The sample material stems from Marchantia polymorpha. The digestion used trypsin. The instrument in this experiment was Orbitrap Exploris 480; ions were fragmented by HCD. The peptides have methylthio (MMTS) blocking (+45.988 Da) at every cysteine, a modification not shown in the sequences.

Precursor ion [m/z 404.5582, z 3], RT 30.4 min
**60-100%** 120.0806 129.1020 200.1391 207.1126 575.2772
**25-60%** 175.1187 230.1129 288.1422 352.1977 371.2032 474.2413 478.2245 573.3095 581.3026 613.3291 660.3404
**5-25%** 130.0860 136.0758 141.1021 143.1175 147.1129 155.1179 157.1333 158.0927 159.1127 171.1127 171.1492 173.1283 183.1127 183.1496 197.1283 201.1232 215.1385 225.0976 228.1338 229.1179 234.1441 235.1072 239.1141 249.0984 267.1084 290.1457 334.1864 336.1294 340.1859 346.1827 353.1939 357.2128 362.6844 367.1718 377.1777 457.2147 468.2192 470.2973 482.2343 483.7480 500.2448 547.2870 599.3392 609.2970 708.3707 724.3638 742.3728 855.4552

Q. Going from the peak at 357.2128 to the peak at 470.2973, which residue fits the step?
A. The step is 113.0845; leucine or isoleucine (L/I) has residue mass 113.0841 and matches it.

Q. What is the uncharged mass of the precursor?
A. By the relation M = (m/z − 1.00728) × 3, M is 1210.653 Da.

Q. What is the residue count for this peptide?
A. 10 residues long.

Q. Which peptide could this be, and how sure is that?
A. KVELELEHSK (very strong, 99%)

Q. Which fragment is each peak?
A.
- y1-18, 129.1020
- y1-17, 130.0860
- y1, 147.1129
- y2, 234.1441
- b3-17, 340.1859
- y3-18, 353.1939
- b3, 357.2128
- y6-18^2, 362.6844
- y3, 371.2032
- b4, 470.2973
- y4-18, 482.2343
- y8-18^2, 483.7480
- y4, 500.2448
- b5, 599.3392
- y5, 613.3291
- y6-18, 724.3638
- y6, 742.3728
- y7, 855.4552

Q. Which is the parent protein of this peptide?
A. Uncharacterized protein (Mp_5g05790, A0AAF6BFC3), residues 668 to 677 (not unique: other genes encoding it, 1).

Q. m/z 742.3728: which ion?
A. m/z 742.3728 corresponds to y6, i.e. the last 6 residues (ELEHSK), charge 1+.